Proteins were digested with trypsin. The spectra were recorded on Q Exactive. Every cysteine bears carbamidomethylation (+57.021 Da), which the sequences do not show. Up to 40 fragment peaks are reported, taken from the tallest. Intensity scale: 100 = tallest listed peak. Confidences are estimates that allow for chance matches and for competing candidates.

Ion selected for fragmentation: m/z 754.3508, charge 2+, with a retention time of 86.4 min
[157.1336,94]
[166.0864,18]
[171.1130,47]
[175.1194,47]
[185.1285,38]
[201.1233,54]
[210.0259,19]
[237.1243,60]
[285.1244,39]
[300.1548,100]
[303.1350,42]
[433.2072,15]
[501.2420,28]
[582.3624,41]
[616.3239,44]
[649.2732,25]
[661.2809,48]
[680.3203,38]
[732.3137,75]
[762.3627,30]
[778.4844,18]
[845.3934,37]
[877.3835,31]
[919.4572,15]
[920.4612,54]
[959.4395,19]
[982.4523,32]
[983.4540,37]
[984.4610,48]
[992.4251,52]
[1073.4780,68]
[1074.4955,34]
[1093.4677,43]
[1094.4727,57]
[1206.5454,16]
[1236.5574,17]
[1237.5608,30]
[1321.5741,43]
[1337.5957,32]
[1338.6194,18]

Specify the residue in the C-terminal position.
R, that is, arginine.

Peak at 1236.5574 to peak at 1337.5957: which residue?
The interval measures 101.0383 and matches threonine (T), residue mass 101.0477.

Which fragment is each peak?
b2 (171.1130), y1 (175.1194), y3 (501.2420), y4 (661.2809), y5 (732.3137), y6 (845.3934), y7 (959.4395), y8 (1073.4780), y9 (1236.5574), y10 (1337.5957)

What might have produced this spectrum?
AVTYNNLACYYR
Confidence: 99%

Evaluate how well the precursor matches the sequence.
Theoretical m/z = 754.3536, thus error = -3.6 ppm.

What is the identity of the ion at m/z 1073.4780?
The annotation at m/z 1073.4780 is y8, which stands for the last 8 residues (NNLACYYR), charge 1+.

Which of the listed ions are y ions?
y1, y3, y4, y5, y6, y7, y8, y9 and y10.

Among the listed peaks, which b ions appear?
b2.